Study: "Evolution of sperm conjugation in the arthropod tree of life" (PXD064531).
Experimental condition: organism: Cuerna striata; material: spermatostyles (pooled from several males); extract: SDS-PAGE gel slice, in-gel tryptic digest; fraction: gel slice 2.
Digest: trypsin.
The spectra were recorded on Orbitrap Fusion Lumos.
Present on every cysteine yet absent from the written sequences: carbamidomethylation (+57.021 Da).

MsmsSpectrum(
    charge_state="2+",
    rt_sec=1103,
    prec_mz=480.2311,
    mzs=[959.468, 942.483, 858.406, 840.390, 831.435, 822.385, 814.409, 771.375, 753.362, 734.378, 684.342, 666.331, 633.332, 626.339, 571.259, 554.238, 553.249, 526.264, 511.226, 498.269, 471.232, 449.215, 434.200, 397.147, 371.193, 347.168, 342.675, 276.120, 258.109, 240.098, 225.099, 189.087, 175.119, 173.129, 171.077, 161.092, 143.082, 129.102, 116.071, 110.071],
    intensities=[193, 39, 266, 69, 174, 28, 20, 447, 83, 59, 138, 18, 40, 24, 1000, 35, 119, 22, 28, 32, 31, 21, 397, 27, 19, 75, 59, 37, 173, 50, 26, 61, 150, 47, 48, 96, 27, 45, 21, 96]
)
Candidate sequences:
* TSSIHSGDR | very strong, 99%
Modifications: none
Elemental formula: C37H62N14O16
Theoretical neutral mass: 958.4468 Da
Error: +0.9 ppm
Explained intensity: 80%
Cleavages seen: 7 of 8
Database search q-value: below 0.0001
Measured neutral mass: 958.448 Da
Order taken from the database: G7-D8
Assigned peaks:
571.259,y(5)
771.375,y(7)
434.200,y(4)
858.406,y(8)
258.109,b(3)-H2O
175.119,y(1)
684.342,y(6)
553.249,y(5)-H2O
110.071,immonium H
161.092,a(2)
753.362,y(7)-H2O
347.168,y(3)
840.390,y(8)-H2O
189.087,b(2)
342.675,y(6) 2+
171.077,b(2)-H2O
276.120,b(3)
554.238,y(5)-NH3
498.269,a(5)
397.147,int HSGD
225.099,int HS
526.264,b(5)
371.193,b(4)-H2O
666.331,y(6)-H2O